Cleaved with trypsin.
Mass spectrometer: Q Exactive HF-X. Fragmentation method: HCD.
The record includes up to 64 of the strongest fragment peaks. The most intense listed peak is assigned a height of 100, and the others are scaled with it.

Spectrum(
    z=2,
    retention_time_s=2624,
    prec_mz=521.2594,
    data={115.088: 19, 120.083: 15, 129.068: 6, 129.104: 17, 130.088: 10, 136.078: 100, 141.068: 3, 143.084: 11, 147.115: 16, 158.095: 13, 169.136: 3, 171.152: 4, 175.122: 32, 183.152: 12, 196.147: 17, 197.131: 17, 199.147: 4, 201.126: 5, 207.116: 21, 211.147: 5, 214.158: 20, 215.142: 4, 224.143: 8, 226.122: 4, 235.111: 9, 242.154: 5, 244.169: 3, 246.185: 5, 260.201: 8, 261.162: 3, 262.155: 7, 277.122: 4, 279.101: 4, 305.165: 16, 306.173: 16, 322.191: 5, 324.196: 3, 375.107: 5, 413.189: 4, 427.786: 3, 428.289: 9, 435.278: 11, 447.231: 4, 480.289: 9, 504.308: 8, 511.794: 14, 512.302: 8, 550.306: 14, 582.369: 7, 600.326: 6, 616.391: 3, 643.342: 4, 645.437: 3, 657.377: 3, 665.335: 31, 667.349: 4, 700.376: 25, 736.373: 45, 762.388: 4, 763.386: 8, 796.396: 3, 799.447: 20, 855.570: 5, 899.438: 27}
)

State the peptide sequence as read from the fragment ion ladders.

With m/z 521.2594 and charge 2+, the precursor has a neutral mass of 1040.504 Da.

y series, read from the C-terminus, beginning at water plus a proton (19.018):
y1 175.122: +156.104 = R
y3 435.278: +260.156 = possibly F + L/I
y4 550.306: +115.028 = D
y5 665.335: +115.029 = D
y6 736.373: +71.038 = A
y7 899.438: +163.065 = Y
Remainder from the last y ion to MH+: 142.07 = a gap consistent with A + A

Partial sequence: (142.07 Da)YADD(260.156 Da)R.

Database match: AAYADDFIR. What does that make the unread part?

142.07 Da is AA, whose residues add up to 142.074.
260.156 Da is FI, whose residues add up to 260.152.
Calculated mass 1040.493 Da; observed 1040.504 Da.

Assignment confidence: 98%
Labelled peaks: imm Y = 136.078, y6+ = 736.373, y1+ = 175.122, y5+ = 665.335, y7+ = 899.438, int AY-CO = 207.116, a2+ = 115.088, imm F = 120.083, y4+ = 550.306, y1-NH3+ = 158.095, b2+ = 143.084, y3+ = 435.278, int AY = 235.111, int FI = 261.162